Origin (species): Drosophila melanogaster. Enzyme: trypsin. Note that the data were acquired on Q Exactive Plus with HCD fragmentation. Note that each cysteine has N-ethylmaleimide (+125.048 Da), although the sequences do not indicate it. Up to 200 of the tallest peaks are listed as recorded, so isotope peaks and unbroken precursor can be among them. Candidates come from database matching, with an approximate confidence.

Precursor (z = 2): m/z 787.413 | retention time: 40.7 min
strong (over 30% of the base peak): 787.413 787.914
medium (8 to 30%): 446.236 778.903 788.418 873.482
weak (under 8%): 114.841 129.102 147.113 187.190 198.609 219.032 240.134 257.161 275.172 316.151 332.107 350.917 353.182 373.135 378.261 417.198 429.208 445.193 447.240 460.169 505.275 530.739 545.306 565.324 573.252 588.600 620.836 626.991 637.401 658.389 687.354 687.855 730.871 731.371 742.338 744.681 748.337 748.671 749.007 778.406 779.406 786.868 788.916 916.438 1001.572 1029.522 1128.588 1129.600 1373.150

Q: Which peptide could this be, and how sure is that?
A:
#1 LSDEQKSQIVGNQK - 0.99

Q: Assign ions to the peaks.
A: 129.102 is y1-H2O, 147.113 is y1, 257.161 is y2-H2O, 275.172 is y2, 316.151 is b3, 332.107 is SDE internal, 373.135 is DEQ internal, 417.198 is a4, 429.208 is y4-NH3, 445.193 is b4, 446.236 is y4, 447.240 is y4 iso1, 460.169 is SDEQ internal, 545.306 is y5, 565.324 is y10++, 573.252 is b5, 620.836 is y11-H2O++, 658.389 is y6, 687.354 is y12++, 687.855 is y12++ iso1, 730.871 is y13++, 731.371 is y13++ iso1, 778.406 is parent-H2O++, 778.903 is parent-NH3++, 779.406 is parent-NH3++ iso1, 787.413 is parent++, 787.914 is parent++ iso1, 788.418 is parent++ iso2, 788.916 is parent++ iso3, 873.482 is y8, 916.438 is b8, 1001.572 is y9, 1029.522 is b9, 1128.588 is b10, 1129.600 is b10 iso1

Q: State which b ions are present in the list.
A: b3, b4, b5, b8, b9 and b10.

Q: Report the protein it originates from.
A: non-specific serine/threonine protein kinase (Tlk, B7Z126), residues 814 to 827; the same sequence is also encoded elsewhere (other genes: 3).